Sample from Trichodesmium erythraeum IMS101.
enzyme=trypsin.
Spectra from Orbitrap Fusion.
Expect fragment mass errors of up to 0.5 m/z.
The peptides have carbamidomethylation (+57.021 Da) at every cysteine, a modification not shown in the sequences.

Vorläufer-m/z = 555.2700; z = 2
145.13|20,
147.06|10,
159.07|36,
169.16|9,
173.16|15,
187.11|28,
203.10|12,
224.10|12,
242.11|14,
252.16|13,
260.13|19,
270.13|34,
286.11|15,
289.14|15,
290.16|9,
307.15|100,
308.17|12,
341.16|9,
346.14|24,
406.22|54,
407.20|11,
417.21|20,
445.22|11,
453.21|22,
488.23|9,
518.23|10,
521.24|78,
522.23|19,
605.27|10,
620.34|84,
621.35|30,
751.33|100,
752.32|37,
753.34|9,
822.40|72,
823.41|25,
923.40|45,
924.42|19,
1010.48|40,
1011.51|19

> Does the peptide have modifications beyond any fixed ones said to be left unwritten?
No modifications to list.

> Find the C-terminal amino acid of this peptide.
That is lysine (K).

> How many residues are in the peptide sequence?
Its length is 10 residues.

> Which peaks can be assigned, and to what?
ion	m/z
y1	147.06
a2	159.07
b2-18	169.16
b2	187.11
a3	260.13
b3-18	270.13
y2-18	289.14
y2	307.15
b4-18	341.16
y3	406.22
y3 13C	407.20
y4	521.24
y4 13C	522.23
y5	620.34
y5 13C	621.35
y6	751.33
y6 13C	752.32
y7	822.40
y7 13C	823.41
y8	923.40
y8 13C	924.42
y9	1010.48
y9 13C	1011.51

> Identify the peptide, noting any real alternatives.
VSTAMVDVCK (0.99)

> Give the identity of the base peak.
Peak m/z 307.15 -> y2: the last 2 residues (CK), charge 1+.

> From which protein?
Diaminopimelate decarboxylase (lysA, Q112C4), residues 300 to 309.